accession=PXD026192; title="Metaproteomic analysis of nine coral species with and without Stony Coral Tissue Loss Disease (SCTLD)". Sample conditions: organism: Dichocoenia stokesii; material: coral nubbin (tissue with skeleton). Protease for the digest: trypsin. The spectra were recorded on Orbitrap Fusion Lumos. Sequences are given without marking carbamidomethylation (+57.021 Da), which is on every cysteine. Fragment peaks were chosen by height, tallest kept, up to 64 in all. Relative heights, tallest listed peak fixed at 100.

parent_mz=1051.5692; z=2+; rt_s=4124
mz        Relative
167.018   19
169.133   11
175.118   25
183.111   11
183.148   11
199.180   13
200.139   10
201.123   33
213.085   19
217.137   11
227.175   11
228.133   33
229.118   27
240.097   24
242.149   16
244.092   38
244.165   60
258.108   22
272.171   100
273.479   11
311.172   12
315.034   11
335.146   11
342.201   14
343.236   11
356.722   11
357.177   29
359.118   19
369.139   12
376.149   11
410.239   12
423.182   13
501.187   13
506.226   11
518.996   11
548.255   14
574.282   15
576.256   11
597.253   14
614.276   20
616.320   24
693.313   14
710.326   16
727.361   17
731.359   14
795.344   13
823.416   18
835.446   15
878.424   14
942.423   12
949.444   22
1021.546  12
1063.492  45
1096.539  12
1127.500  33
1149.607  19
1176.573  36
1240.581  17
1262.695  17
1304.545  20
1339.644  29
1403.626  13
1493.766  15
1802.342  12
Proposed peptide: LNEQEILIQSVYETVVPK [99%]
Elemental formula: C95H156N22O31
Calculated monoisotopic mass: 2101.1307 Da
Error: -3.3 ppm
Intensity explained: 23%
Bonds covered: 10 of 17
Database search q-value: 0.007
Precursor neutral mass: 2101.124 Da
Order not fixed by the main ion series: L1-N2, Q4-E5, S10-V11, Y12-V15, P17-K18
Peak annotations:
200.139 → a2
228.133 → b2
244.165 → y2
343.236 → y3
357.177 → b3
597.253 → b5-NH3
614.276 → b5
710.326 → b6-NH3
727.361 → b6
823.416 → b7-NH3
835.446 → y7
1021.546 → y9
1149.607 → y10
1262.695 → y11